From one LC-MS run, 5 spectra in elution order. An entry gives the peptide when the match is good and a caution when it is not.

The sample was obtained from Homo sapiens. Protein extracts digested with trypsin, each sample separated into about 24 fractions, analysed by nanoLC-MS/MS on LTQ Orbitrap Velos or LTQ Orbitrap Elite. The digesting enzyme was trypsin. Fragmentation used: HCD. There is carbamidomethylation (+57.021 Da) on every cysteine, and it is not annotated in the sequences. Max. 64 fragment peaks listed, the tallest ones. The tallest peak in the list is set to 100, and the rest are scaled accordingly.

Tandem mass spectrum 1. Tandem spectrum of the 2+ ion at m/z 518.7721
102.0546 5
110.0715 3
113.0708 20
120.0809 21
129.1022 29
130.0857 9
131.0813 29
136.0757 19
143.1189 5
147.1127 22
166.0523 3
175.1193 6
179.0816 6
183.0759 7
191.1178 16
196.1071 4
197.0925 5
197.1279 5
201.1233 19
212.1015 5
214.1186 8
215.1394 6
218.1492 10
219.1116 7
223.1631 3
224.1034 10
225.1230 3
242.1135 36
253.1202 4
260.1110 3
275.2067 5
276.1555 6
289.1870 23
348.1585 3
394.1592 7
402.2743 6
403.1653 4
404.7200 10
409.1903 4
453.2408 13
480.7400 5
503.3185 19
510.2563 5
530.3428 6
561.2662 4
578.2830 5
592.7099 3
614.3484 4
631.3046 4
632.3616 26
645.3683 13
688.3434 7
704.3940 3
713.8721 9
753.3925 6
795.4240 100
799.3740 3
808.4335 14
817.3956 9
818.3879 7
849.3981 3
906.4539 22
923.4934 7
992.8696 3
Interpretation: (ac)-AQYETIAAK (99%)
Mods: acetylation on the N-terminus | Monoisotopic mass: 1035.5237 Da | Cleavages seen: 7 of 8 | Protein: Desmin (DES, P17661) | Organism: Homo sapiens
Ion assignments: 102.0546 Imm-E, 129.1022 y1-18, 130.0857 y1-17, 136.0757 Imm-Y, 147.1127 y1, 197.1279 int(TI-18), 201.1233 y2-17, 214.1186 a2, 215.1394 int(TI), 218.1492 y2, 224.1034 b2-18, 242.1135 b2, 289.1870 y3, 394.1592 int(YET), 402.2743 y4, 453.2408 y8-18^2+, 503.3185 y5, 510.2563 prec-17^2+, 614.3484 y6-18, 632.3616 y6, 795.4240 y7, 906.4539 y8-17

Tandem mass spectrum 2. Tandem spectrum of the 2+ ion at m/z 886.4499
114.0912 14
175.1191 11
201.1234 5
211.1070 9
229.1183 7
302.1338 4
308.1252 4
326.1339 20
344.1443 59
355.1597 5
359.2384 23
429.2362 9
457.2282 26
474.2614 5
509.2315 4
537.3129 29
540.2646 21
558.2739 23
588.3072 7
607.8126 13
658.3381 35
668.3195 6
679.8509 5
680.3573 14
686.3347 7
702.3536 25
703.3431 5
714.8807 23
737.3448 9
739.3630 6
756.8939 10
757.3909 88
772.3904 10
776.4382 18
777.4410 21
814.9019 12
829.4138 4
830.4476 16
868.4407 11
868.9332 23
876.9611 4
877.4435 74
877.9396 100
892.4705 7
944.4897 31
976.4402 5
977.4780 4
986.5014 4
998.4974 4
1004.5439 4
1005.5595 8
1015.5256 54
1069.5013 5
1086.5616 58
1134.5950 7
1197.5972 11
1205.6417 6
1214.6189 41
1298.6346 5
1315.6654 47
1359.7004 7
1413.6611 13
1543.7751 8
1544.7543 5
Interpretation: (ac)-VSDLTQAANKNNDALR (99%)
Mods: acetylation on the N-terminus | Monoisotopic mass: 1770.8860 Da | Cleavages seen: 13 of 15 | Protein: Desmin (DES, P17661) | Organism: Homo sapiens
Ion assignments: 114.0912 a1, 175.1191 y1, 201.1234 a2, 211.1070 b2-18, 229.1183 b2, 326.1339 b3-18, 344.1443 b3, 359.2384 y3, 429.2362 a4, 457.2282 b4, 474.2614 y4, 540.2646 b5-18, 558.2739 b5, 588.3072 y5, 607.8126 y11^2+, 658.3381 y12^2+, 668.3195 b6-18, 686.3347 b6, 702.3536 y6, 714.8807 y13^2+, 739.3630 b7-18, 772.3904 y14^2+, 830.4476 y7, 877.4435 prec-18^2+, 877.9396 prec-17^2+, 944.4897 y8, 998.4974 y9-17, 1015.5256 y9, 1086.5616 y10, 1197.5972 y11-17, 1214.6189 y11, 1298.6346 b12, 1315.6654 y12, 1413.6611 b13, 1543.7751 y14

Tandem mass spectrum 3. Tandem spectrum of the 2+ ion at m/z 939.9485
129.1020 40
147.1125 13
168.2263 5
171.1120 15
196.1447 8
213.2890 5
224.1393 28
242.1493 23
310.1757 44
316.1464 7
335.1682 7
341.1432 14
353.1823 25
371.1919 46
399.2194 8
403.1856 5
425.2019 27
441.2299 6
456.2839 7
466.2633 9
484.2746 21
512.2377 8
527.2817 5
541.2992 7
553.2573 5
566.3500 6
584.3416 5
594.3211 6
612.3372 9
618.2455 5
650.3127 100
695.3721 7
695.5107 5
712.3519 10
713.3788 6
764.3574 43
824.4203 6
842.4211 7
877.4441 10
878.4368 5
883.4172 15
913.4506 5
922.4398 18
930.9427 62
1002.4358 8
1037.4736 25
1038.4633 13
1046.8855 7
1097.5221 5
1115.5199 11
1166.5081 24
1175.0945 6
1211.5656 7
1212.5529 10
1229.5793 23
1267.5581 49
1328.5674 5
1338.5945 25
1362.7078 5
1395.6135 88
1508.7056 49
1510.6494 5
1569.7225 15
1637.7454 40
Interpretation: (ac)-AKELGATECINPQDYK (99%)
Mods: acetylation on the N-terminus | Monoisotopic mass: 1877.8829 Da | Cleavages seen: 15 of 15
Ion assignments: 129.1020 y1-18, 147.1125 y1, 171.1120 int(LG), 224.1393 b2-18, 242.1493 b2, 310.1757 y2, 341.1432 int(PQD), 353.1823 b3-18, 371.1919 b3, 425.2019 y3, 456.2839 a4, 466.2633 b4-18, 484.2746 b4, 541.2992 b5, 553.2573 y4, 584.3416 a6, 594.3211 b6-18, 612.3372 b6, 650.3127 y5, 695.3721 b7-18, 713.3788 b7, 764.3574 y6, 824.4203 b8-18, 842.4211 b8, 877.4441 y7, 883.4172 y15^2+, 930.9427 prec-18^2+, 1037.4736 y8, 1097.5221 b10-18, 1115.5199 b10, 1166.5081 y9, 1211.5656 b11-18, 1212.5529 b11-17, 1229.5793 b11, 1267.5581 y10, 1338.5945 y11, 1395.6135 y12, 1508.7056 y13, 1569.7225 b14, 1637.7454 y14

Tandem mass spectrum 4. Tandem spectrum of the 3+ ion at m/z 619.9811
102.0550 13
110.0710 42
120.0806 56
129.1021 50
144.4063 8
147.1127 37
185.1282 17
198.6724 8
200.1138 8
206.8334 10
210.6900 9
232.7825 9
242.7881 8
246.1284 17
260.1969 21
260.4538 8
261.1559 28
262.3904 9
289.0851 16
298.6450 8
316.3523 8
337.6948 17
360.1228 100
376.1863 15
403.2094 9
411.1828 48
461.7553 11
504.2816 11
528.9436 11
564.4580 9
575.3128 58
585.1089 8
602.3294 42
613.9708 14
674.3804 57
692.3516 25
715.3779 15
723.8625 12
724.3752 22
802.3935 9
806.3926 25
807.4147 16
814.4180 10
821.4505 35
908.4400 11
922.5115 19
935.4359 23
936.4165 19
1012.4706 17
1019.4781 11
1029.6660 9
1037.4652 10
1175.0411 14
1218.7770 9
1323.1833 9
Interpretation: CLHPLANETFVAKDNK via the M+1 peak (70%) or CLHPLAN(deam)ETFVAKDNK (15%)
Protein: Four and a half LIM domains protein 1 (FHL1, Q13642) | Organism: Homo sapiens
Ion assignments, taking the likeliest candidate: 102.0550 Imm-E, 110.0710 Imm-H, 120.0806 Imm-F, 129.1021 y1-18, 147.1127 y1, 185.1282 int(LA), 246.1284 a2, 261.1559 y2, 337.6948 y6^2+, 376.1863 y3, 411.1828 b3, 461.7553 y8^2+, 504.2816 y4, 575.3128 y5, 613.9708 prec-17^3+, 674.3804 y6, 692.3516 b6, 715.3779 y13-17^2+, 806.3926 b7, 821.4505 y7, 922.5115 y8, 935.4359 b8, 1019.4781 b9-17

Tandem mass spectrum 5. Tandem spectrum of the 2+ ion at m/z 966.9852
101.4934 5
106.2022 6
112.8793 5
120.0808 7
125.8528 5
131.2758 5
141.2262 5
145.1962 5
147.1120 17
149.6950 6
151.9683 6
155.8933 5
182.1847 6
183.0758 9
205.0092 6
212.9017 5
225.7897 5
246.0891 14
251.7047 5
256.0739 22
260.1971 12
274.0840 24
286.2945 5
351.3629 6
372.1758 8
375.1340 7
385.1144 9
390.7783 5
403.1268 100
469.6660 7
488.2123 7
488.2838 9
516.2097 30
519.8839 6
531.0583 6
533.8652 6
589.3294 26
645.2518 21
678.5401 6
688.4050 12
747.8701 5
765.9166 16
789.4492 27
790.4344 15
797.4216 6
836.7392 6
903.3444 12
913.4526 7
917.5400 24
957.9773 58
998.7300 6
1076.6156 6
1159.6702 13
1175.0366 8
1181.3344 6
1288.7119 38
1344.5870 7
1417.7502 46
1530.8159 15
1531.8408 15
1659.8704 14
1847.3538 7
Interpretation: (ac)-CAELEEELKTVTNNLK (99%)
Mods: acetylation on the N-terminus | Monoisotopic mass: 1931.9510 Da | Cleavages seen: 13 of 15 | Protein: Tropomyosin alpha-1 chain (TPM1, P09493) | Organism: Homo sapiens
Ion assignments: 147.1120 y1, 246.0891 a2, 256.0739 b2-18, 260.1971 y2, 274.0840 b2, 372.1758 int(ELE), 375.1340 a3, 385.1144 b3-18, 403.1268 b3, 488.2838 y4, 516.2097 b4, 589.3294 y5, 645.2518 b5, 688.4050 y6, 765.9166 y13^2+, 789.4492 y7, 903.3444 b7, 917.5400 y8, 957.9773 prec-18^2+, 1159.6702 y10, 1288.7119 y11, 1417.7502 y12, 1530.8159 y13, 1659.8704 y14